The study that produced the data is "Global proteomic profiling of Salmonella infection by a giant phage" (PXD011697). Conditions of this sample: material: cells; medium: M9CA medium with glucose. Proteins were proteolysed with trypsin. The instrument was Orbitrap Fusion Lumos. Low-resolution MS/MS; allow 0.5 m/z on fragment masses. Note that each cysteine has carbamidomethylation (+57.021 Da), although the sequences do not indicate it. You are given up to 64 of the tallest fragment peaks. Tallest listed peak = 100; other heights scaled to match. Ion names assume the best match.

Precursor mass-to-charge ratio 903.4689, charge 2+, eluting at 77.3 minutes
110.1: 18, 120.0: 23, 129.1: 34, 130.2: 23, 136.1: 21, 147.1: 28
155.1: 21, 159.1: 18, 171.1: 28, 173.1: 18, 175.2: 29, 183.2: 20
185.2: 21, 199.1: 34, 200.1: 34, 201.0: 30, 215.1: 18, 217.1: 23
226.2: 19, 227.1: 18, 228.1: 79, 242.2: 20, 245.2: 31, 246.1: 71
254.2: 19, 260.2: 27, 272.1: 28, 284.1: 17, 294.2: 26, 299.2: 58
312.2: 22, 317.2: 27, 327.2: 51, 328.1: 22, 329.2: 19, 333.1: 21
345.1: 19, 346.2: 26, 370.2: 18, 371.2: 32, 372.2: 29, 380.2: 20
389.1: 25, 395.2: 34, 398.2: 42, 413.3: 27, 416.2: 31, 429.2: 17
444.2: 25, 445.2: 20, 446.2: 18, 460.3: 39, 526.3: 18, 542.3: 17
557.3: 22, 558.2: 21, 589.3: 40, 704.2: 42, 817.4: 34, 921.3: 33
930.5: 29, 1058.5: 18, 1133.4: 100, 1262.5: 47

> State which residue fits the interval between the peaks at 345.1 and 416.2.
The gap amounts to 71.1; the matching residue is alanine (A) at residue mass 71.0.

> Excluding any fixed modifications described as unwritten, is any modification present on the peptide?
No modification to report.

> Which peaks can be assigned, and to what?
b3-H2O: 228.1
b3: 246.1
b4-H2O: 327.2
y11: 1262.5
b5-H2O: 398.2
y6: 704.2
y5: 589.3
y4: 460.3
y7: 817.4
y1-H2O: 129.1
y3-H2O: 371.2
b5: 416.2
y8: 930.5
y1: 147.1
y2: 260.2
a4: 317.2
y3: 389.1
immonium F: 120.0
y2-H2O: 242.2
b4: 345.1
y9: 1058.5

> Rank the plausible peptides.
- SGTVAQGFQLLDEAELK: 99%

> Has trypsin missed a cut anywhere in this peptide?
No, none.

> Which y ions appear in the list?
y1, y2, y3, y4, y5, y6, y7, y8, y9 and y11.

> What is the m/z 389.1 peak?
It is y3 at m/z 389.1: the last 3 residues (ELK), charge 1+.